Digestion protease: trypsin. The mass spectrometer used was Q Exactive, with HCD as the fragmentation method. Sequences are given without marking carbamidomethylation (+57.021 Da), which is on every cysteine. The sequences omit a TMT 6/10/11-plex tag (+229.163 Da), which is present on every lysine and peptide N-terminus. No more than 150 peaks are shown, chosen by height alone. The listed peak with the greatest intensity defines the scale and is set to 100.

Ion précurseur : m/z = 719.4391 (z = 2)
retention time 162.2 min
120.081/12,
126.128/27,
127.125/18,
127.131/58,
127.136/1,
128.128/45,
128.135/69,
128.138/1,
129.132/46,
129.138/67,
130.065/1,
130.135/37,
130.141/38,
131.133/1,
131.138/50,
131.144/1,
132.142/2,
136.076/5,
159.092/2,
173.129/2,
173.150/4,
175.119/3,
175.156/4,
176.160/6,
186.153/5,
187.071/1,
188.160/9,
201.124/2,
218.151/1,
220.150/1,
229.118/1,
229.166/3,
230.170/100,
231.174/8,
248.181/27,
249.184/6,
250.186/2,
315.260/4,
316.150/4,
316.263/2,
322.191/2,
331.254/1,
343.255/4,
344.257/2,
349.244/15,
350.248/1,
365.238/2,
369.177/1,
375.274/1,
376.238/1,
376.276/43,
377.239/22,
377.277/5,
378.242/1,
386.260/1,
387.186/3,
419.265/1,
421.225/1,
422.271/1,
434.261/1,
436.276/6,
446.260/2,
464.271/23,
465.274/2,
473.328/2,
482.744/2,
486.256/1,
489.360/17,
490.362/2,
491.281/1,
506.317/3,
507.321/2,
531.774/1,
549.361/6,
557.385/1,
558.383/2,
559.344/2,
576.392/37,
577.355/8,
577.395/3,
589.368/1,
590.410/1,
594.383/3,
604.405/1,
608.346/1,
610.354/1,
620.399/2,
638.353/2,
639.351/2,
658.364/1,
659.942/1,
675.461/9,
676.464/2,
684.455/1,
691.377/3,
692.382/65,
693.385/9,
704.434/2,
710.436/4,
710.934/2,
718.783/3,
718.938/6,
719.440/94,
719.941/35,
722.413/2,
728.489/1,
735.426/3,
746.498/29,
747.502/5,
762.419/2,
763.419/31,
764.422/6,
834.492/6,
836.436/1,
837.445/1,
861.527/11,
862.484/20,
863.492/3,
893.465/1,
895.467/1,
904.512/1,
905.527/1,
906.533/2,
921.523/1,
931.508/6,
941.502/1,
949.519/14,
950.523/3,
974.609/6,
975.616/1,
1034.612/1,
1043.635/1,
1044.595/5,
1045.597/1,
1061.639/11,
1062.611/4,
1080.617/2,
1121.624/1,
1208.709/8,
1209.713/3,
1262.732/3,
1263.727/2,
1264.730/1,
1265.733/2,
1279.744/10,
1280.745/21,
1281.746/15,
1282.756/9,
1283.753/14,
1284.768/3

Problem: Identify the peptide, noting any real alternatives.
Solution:
  FSLDAVSLK (very strong, 99%)

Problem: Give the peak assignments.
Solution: 120.081: F immonium | 126.128: reporter | 127.125: reporter | 127.131: reporter | 127.136: reporter | 128.128: reporter | 128.135: reporter | 128.138: reporter | 129.132: reporter | 129.138: reporter | 130.135: reporter | 130.141: reporter | 131.133: reporter | 131.138: reporter | 131.144: reporter | 132.142: reporter M+1 | 173.129: internal SL-CO | 187.071: internal DA | 201.124: internal SL | 229.118: internal LD | 230.170: intact tag | 231.174: intact tag M+1 | 316.150: internal SLD | 349.244: a1 | 350.248: a1 M+1 | 365.238: y5-NH3^2+ | 376.276: y1 | 377.239: b1 | 377.277: y1 M+1 | 378.242: b1 M+1 | 387.186: internal SLDA | 436.276: a2 | 446.260: b2-H2O | 464.271: b2 | 465.274: b2 M+1 | 489.360: y2 | 490.362: y2 M+1 | 549.361: a3 | 558.383: y3-H2O | 559.344: b3-H2O | 576.392: y3 | 577.355: b3 | 577.395: y3 M+1 | 675.461: y4 | 676.464: y4 M+1 | 692.382: b4 | 693.385: b4 M+1 | 710.436: parent-H2O^2+ | 710.934: parent-H2O^2+ M+1 | 719.440: parent^2+ | 719.941: parent^2+ M+1 | 728.489: y5-H2O | 735.426: a5 | 746.498: y5 | 747.502: y5 M+1 | 763.419: b5 | 764.422: b5 M+1 | 834.492: a6 | 861.527: y6 | 862.484: b6 | 863.492: b6 M+1 | 921.523: a7 | 931.508: b7-H2O | 949.519: b7 | 950.523: b7 M+1 | 974.609: y7 | 975.616: y7 M+1 | 1034.612: a8 | 1043.635: y8-H2O | 1044.595: b8-H2O | 1045.597: b8-H2O M+1 | 1061.639: y8 | 1062.611: b8